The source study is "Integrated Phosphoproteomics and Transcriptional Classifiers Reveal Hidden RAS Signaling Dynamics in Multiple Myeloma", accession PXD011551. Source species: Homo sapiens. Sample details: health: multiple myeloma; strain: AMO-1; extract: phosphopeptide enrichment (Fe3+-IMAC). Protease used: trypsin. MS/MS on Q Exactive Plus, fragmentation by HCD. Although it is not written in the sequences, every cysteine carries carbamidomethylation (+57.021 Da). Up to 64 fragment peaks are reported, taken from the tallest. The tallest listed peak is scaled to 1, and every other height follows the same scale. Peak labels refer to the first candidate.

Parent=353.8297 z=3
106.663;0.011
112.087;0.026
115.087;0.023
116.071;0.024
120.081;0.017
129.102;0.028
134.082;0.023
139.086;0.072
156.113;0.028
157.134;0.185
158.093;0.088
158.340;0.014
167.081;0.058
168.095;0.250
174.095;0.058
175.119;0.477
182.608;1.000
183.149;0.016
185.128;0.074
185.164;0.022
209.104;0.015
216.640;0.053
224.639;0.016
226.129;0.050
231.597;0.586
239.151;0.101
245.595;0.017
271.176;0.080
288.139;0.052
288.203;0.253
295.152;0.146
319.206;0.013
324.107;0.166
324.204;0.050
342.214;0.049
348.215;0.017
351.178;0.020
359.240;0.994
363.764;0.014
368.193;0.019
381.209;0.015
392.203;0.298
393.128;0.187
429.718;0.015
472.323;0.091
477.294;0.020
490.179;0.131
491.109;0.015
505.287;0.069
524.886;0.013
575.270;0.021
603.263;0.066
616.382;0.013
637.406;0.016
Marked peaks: 175.119 y1 +R | 288.203 y2 +I | 359.240 y3 +A | 472.323 y4 +L | 324.107 b2 +S[Phospho]R | 491.109 b3 +S[Phospho] | 158.093 y1-17 | 271.176 y2-17 | 342.214 y3-17 | 226.129 b2-98 | 393.128 b3-98 | 490.179 b4-98 | 245.595 b4-98^2 | 603.263 b5-98 | 157.134 internal LA-28 | 185.128 internal LA | 112.087 R-17 immonium
Matches:
#1 S[Phospho]RS[Phospho]PLAIR: confident
Modified residues: phosphorylation on S1 and phosphorylation on S3 | Elemental formula: C38H72N14O17P2 | Calculated mass: 1058.4675 Da | Precursor mass error: -0.2 ppm | Explained intensity: 48% | Bond coverage: 6 of 7 | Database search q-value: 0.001 | From protein: Serine/arginine repetitive matrix protein 2 (SRRM2, Q9UQ35) | Residues: 2044-2051 | Neutral mass: 1058.467 Da | Order not shown by the fragments: S1-R2